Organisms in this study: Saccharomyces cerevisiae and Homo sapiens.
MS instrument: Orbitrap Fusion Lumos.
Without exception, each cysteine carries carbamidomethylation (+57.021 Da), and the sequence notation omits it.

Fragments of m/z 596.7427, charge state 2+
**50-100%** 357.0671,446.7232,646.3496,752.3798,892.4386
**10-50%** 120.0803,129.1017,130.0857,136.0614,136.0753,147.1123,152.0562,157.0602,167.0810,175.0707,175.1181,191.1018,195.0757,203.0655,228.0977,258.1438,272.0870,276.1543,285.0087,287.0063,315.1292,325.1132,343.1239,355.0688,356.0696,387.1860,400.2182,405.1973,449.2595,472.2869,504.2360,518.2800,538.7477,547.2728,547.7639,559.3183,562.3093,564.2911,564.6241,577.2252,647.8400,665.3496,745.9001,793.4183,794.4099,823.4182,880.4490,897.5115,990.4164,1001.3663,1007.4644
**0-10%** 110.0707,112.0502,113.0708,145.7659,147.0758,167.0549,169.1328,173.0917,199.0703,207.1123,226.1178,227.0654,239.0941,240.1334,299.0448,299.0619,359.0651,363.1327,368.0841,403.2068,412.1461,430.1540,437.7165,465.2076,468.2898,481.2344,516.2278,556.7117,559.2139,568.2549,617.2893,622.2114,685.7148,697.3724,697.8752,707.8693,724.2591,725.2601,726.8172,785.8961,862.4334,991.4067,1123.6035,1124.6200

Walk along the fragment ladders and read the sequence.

The precursor m/z of 596.7427 at charge 2+ translates to a neutral mass of 1191.471 Da.

y-ion series, C-terminus onward, starting at 19.018 (water plus a proton):
y1 147.1123: +128.0945 = K
y2 276.1543: +129.0420 = E
y3 405.1973: +129.0430 = E
y4 518.2800: +113.0827 = L/I
y5 665.3496: +147.0696 = F
y6 752.3798: +87.0302 = S
y7 823.4182: +71.0384 = A
y8 990.4164: +166.9982 = S(+79.97)
Step from the last y ion to MH+: 202.06 = a gap that fits A + M, or D + S (order open)

So far the sequence reads <202.06>S[Phospho]ASFLEEK, with masses in place of the unread parts. L = Leu or Ile.

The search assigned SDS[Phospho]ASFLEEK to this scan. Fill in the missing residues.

- SD: calculated 202.059, observed 202.06
Total: 1191.470 Da calculated, 1191.471 Da from the precursor.

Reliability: high, 99%
Assigned peaks:
752.3798: y6
446.7232: y8-H3PO4^2
892.4386: y8-H3PO4
665.3496: y5
129.1017: y1-H2O
272.0870: b3-H3PO4
203.0655: b2
518.2800: y4
276.1543: y2
823.4182: y7
504.2360: y9-H3PO4^2
120.0803: immonium F
147.1123: y1
175.0707: a2
387.1860: y3-H2O
405.1973: y3
990.4164: y8
343.1239: b4-H3PO4
258.1438: y2-H2O
1007.4644: y9-H3PO4
577.2252: b6-H3PO4
130.0857: y1-NH3
403.2068: y7-H2O^2
430.1540: b5-H3PO4
991.4067: y8 iso1